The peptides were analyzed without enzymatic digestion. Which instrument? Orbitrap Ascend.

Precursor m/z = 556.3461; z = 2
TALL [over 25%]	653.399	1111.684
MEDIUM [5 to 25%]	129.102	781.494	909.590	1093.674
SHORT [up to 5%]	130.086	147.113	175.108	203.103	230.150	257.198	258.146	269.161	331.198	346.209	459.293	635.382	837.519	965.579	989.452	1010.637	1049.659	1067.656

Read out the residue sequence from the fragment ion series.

The precursor, m/z 556.3461 with charge state 2+, has neutral mass 1110.678 Da.

The y ladder begins at 19.018 (water plus a proton) and is read from the C-terminus:
y1 147.113: +128.095 = K
y3 346.209: +199.096 = possibly A + Q
y? 781.494: +435.285 = an unresolved gap
y? 909.590: +128.096 = K
y? 1010.637: +101.047 = T
Delta (MH+ - last y): 101.05 = T

Series: b; read from: N-terminus; start: a proton (1.007):
b2 203.103: +202.096 = possibly A + M, or C + V, or T + T
b3 331.198: +128.095 = K
b4 459.293: +128.095 = K
b6 653.399: +194.106 = perhaps P + P
b8 837.519: +184.120 = possibly A + L/I
b9 965.579: +128.060 = Q
Between the last b ion and the whole peptide (MH+ - H2O): 128.10 = K

The complement of y 346.209 lies 113.08 from b 653.399: L/I
The complement of y 346.209 lies 71.04 from b 837.519: A

These singly charged ions give only part of the sequence: TTKK{194.106}LAQK. L stands for leucine or isoleucine, which have the same mass.

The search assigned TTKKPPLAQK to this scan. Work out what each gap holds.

194.106 = PP (calculated 194.106)
Whole peptide: calculated 1110.676 Da, measured 1110.678.

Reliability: 99%
Interpreted peaks: 147.113 = y1; 346.209 = y3; 781.494 = y7; 909.590 = y8; 1010.637 = y9; 203.103 = b2; 331.198 = b3; 459.293 = b4; 653.399 = b6; 837.519 = b8; 965.579 = b9; 129.102 = y1-H2O; 130.086 = y1-NH3; 258.146 = y2-NH3; 635.382 = b6-H2O; 175.108 = a2; 1111.684 = precursor